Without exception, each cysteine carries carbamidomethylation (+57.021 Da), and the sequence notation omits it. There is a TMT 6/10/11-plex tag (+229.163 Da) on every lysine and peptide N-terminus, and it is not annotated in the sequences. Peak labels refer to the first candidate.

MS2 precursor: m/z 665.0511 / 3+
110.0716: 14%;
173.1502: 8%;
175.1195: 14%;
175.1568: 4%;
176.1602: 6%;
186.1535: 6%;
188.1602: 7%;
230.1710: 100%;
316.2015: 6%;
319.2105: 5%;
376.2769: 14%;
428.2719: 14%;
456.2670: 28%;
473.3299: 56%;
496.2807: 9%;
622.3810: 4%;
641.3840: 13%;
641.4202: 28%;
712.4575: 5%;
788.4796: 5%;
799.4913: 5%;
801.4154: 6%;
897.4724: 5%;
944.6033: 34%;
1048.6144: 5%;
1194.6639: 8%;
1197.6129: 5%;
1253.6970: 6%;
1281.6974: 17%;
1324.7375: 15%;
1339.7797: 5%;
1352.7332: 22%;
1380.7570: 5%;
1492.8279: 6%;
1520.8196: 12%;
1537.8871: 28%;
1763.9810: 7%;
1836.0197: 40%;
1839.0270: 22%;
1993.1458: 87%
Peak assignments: -
Candidates, best first: unknown
Observed mass: 1992.131 Da

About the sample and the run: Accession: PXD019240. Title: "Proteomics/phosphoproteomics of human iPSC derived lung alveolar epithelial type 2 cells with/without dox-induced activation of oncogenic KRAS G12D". The sample was obtained from Homo sapiens. Experimental condition: strain: iPSC line with NKX2-1 GFP and SFTPC tdTomato reporters; material: iPSC-derived alveolar epithelial type 2 cells; genotype: doxycycline-inducible KRAS G12D in AAVS1; extract: whole proteome; tmt mix: doxycycline vs vehicle. Cleavage enzyme: trypsin. Instrument = Q Exactive HF-X. The software merged each recognised isotope cluster into one peak at charge 1.